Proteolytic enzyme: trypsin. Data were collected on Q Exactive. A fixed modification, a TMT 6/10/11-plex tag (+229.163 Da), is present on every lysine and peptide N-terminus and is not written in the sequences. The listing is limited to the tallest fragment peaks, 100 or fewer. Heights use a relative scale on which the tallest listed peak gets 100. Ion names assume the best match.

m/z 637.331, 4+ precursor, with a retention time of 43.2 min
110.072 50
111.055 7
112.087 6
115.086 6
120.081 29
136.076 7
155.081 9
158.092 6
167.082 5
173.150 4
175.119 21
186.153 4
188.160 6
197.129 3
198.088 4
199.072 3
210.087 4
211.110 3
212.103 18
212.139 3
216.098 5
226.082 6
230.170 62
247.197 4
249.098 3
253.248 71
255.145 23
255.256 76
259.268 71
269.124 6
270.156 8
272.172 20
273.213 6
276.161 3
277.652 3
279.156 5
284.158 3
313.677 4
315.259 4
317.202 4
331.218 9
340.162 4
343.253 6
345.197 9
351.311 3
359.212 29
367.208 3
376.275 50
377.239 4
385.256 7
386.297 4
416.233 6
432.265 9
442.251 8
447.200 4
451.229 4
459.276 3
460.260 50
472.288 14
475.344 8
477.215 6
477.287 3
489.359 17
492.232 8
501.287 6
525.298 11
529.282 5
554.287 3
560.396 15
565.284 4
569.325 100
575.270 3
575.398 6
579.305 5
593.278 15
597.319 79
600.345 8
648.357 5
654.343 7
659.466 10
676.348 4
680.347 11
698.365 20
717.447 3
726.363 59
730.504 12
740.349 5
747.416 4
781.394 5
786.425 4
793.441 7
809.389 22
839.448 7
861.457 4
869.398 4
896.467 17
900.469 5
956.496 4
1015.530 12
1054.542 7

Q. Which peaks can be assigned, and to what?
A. y1 +K = 376.28, y2 +L = 489.36, y3 +A = 560.40, y4 +V = 659.47, y5 +A = 730.50, b1 +D = 345.20, b2 +M(ox) = 492.23, b3 +T = 593.28, b4 +F = 740.35, b5 +E = 869.40, b3-CH4SO = 529.28, b3-H2O = 575.27, b4-CH4SO = 676.35, a1 = 317.20, a3 = 565.28, imm. H = 110.07, imm. F = 120.08, whole tag = 230.17

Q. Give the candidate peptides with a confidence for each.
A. DM(ox)TFENTAGPQNHQAVALK
Assignment confidence: 0.99
Competing matches: none found

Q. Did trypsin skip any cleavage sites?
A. Zero missed sites.